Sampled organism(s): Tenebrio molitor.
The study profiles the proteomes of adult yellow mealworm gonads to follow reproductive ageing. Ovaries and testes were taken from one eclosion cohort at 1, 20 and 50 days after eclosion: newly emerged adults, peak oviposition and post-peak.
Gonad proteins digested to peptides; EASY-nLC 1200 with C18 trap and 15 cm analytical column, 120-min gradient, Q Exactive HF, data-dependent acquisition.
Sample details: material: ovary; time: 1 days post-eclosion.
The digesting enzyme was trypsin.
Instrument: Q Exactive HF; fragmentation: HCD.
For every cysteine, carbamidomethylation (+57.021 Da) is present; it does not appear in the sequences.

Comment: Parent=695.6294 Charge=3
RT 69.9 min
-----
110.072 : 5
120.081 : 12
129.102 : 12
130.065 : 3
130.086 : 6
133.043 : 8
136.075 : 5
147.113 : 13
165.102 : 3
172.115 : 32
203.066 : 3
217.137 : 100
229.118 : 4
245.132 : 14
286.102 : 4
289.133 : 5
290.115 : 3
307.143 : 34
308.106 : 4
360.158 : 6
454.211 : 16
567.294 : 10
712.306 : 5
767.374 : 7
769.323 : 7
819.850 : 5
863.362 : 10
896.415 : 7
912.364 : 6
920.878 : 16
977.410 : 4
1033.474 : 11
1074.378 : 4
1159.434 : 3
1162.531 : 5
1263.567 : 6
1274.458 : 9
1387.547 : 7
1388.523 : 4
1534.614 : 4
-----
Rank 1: MLDSTNCTEHEAELFCK
P(correct): 99%
Modifications: only the fixed ones
Molecular formula: C85H133N23O32S3
Monoisotopic mass: 2083.8649 Da
Error: +0.7 ppm
Explained intensity: 80%
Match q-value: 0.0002
Neutral mass: 2083.866 Da
Peak identities:
147.11: y1
307.14: y2
454.21: y3
567.29: y4
767.37: y6
896.42: y7
1033.47: y8
1263.57: y10
712.31: y11(2+)
769.32: y12(2+)
819.85: y13(2+)
863.36: y14(2+)
920.88: y15(2+)
977.41: y16(2+)
245.13: b2
360.16: b3
129.10: y1-H2O
130.09: y1-NH3
289.13: y2-H2O
290.12: y2-NH3
912.36: y15-NH3(2+)
217.14: a2
203.07: internal DS
229.12: internal LD
308.11: internal FC
110.07: imm(H)
120.08: imm(F)
133.04: imm(C(cam))